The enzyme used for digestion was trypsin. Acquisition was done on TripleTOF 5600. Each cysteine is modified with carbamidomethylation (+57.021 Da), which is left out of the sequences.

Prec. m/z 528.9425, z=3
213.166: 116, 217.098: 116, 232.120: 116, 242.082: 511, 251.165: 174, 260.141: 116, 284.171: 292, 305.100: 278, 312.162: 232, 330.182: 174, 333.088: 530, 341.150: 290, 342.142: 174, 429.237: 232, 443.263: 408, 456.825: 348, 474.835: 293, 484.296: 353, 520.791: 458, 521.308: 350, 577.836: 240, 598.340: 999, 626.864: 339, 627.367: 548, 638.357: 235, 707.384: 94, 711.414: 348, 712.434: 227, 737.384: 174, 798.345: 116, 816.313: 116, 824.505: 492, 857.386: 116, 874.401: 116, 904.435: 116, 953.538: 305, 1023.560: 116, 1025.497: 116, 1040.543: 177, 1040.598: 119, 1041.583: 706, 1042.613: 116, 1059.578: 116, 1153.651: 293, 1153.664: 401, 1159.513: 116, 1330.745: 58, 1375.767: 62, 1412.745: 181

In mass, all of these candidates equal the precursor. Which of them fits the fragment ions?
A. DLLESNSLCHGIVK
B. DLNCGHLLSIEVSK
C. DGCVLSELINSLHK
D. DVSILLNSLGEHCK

C fits best.

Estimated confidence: secure
Peak identities: [(284.171, "y2+"), (333.088, "b3+"), (429.237, "int(VLSE)"), (484.296, "y4+"), (520.791, "y9++"), (598.340, "y5+"), (626.864, "y11++"), (711.414, "y6+"), (824.505, "y7+"), (874.401, "b8+"), (953.538, "y8+"), (1023.560, "y9-NH3+"), (1153.664, "y10+"), (1412.745, "y12+")]